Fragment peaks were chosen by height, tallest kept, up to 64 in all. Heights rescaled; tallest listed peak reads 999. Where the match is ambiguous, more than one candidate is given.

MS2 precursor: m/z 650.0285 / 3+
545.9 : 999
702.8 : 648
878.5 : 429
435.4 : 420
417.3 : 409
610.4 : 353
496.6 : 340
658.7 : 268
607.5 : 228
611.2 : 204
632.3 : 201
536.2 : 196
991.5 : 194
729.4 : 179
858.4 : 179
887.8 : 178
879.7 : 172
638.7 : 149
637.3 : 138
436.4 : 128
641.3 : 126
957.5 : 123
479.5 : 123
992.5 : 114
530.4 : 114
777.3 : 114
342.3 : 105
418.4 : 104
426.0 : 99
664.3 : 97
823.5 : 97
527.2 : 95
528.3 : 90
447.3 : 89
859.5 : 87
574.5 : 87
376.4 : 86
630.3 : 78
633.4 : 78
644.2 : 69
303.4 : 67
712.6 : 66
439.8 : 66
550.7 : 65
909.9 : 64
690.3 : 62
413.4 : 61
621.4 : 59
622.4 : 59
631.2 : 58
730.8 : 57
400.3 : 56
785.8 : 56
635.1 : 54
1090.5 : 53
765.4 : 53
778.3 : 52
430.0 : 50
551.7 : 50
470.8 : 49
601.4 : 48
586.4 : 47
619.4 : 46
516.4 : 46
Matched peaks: 400.3 y3-NH3+, 417.3 y3+, 418.4 y3+ isotope, 430.0 y7++, 479.5 y8++, 496.6 b7++, 536.2 y9++, 545.9 b8++, 601.4 b9-H2O++, 610.4 b9++, 632.3 b4-H2O+, 633.4 b4-H2O+ isotope, 644.2 precursor-H2O+++, 702.8 b11++, 729.4 y6+, 765.4 b5+, 823.5 b13++, 858.4 y7+, 859.5 y7+ isotope, 878.5 b6+, 887.8 b14++, 957.5 y8+, 991.5 b7+, 992.5 b7+ isotope, 1090.5 b8+
Top hit: (tmt)-GVTYN(deam)IIVEALQNQR [0.90]
Molecular formula: C83[13C]4H143N22[15N]O27 | Calculated monoisotopic mass: 1947.0628 Da | Explained intensity: 57% | Cleavages seen: 9 of 14 | Source protein: Fibronectin (Fn1, P11276) | Position in protein: 2255-2269 | Taxon: Mus musculus | Residues whose order the peaks leave open: G1-N5, A10-L11

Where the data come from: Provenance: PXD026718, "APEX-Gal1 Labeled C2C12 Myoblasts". The sample under study is from Mus musculus. The sample: strain: C2C12; material: myoblast cells; treatment: APEX-galectin-1 proximity labeling; extract: streptavidin enrichment of biotinylated proteins. Proteolytic enzyme: trypsin. MS2 spectra: CID, acquired on Orbitrap Fusion. Fragment tolerance: 0.5 m/z.